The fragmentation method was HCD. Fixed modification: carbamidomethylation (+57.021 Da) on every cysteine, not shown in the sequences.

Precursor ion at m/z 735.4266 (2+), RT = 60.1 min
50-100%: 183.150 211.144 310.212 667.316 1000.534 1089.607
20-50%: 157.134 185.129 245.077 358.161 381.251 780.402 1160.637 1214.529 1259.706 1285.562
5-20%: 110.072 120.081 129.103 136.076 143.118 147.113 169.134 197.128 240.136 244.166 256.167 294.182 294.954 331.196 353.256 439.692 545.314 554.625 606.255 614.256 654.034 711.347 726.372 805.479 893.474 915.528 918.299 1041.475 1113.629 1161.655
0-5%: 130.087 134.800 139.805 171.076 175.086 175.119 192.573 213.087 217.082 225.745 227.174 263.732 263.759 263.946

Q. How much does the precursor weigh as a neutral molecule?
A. In daltons, 1468.839, from (m/z − 1.00728) × 2.

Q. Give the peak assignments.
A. 129.10 = y1-H2O, 130.09 = y1-NH3, 136.08 = Imm-Y, 147.11 = y1, 169.13 = internal PV-CO, 183.15 = a2, 197.13 = internal PV, 211.14 = b2, 227.17 = internal IL, 310.21 = b3, 353.26 = a4, 381.25 = b4, 545.31 = y9 2+, 667.32 = y5, 780.40 = y6, 893.47 = y7, 1089.61 = y9, 1160.64 = y10, 1259.71 = y11

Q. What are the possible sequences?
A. PLVAPVILPEMYK
Assignment confidence: 99%

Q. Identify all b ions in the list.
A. b2, b3 and b4.

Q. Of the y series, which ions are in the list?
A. y1, y5, y6, y7, y9, y10 and y11.